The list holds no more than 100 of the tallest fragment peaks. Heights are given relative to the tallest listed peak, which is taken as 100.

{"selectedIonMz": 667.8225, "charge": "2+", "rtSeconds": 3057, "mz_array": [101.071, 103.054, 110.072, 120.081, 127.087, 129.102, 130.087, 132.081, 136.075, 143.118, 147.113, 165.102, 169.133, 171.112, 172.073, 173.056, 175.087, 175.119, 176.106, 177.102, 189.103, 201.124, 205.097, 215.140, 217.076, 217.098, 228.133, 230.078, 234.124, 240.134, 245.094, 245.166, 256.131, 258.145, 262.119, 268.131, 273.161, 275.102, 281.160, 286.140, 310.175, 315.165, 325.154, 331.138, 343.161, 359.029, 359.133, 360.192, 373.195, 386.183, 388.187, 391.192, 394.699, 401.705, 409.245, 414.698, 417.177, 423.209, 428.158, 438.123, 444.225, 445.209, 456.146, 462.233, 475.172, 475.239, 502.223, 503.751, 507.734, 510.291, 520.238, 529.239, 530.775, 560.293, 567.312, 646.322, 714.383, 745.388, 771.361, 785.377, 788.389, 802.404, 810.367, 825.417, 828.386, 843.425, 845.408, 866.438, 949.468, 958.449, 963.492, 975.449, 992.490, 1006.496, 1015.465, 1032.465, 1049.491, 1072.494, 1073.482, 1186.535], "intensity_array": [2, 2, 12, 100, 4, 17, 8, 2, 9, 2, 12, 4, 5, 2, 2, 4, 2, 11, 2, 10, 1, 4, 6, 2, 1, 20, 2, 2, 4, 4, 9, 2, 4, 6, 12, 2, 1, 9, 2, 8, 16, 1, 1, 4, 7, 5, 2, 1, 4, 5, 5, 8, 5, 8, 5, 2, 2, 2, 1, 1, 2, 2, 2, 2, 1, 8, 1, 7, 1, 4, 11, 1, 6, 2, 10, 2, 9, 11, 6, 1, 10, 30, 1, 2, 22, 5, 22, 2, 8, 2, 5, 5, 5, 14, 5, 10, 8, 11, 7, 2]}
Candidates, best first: {"DGLGFGPK[+43.0058]ESER": "90%"}
Modifications: carbamylation on K8
Calculated monoisotopic mass: 1333.6262 Da
Matched intensity: 42%
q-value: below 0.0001
Precursor neutral mass: 1333.630 Da
Residues whose order the peaks leave open: D1-G2, P7-K8, S10-E11
Fragment annotation:
imm F	120.08
b2	173.06
y1	175.12
int. GLG	228.13
a3	258.15
int. GFG	262.12
b3-H2O	268.13
b3	286.14
a4	315.17
b4-H2O	325.15
b4	343.16
y6-NH3(2+)	386.18
y3	391.19
y6(2+)	394.70
y7-NH3(2+)	414.70
y7(2+)	423.21
y4-H2O	502.22
b10-NH3(2+)	507.73
y4	520.24
b6-H2O	529.24
y6-NH3	771.36
y6	788.39
y7-NH3	828.39
y7	845.41
y8-NH3	975.45
y8	992.49
y9-NH3	1032.47
y9	1049.49

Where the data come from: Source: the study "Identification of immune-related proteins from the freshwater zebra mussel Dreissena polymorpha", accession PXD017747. Taxon: Dreissena polymorpha. The peptides result from digestion with trypsin. Data acquired on Q Exactive HF.